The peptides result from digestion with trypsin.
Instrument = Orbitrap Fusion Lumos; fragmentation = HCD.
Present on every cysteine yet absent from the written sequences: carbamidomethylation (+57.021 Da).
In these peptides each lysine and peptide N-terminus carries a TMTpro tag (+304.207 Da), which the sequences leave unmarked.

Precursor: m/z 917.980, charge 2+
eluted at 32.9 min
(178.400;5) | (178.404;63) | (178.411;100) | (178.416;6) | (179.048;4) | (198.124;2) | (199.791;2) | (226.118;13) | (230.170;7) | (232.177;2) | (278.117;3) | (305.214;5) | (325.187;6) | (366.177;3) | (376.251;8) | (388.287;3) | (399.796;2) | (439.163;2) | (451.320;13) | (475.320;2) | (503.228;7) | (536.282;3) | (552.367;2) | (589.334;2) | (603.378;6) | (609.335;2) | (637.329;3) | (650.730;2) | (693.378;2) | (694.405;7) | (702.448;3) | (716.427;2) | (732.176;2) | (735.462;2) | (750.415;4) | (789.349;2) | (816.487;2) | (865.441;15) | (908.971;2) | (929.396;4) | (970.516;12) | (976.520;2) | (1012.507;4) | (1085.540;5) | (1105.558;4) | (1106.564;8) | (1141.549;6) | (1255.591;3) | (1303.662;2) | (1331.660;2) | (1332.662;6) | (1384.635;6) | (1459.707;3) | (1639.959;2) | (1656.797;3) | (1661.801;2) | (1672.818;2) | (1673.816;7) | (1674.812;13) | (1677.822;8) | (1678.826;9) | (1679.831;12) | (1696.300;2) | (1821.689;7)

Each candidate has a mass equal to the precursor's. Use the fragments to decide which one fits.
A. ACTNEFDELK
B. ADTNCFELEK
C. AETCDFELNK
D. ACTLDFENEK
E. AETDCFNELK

Best fit: D
Matching b and y ions: 6 for A, 5 for B, 4 for C, 14 for D and 4 for E.

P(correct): 99%
Annotation:
- b5, 865.441
- y1, 451.320
- y5, 970.516
- b1, 376.251
- y3, 694.405
- b7, 1141.549
- b9, 1384.635
- y6, 1085.540
- intact tag, 305.214
- b6, 1012.507
- b4, 750.415
- b8, 1255.591
- b3, 637.329
- b2, 536.282
- y9, 1459.707
- a3, 609.335
- precursor-H2O++, 908.971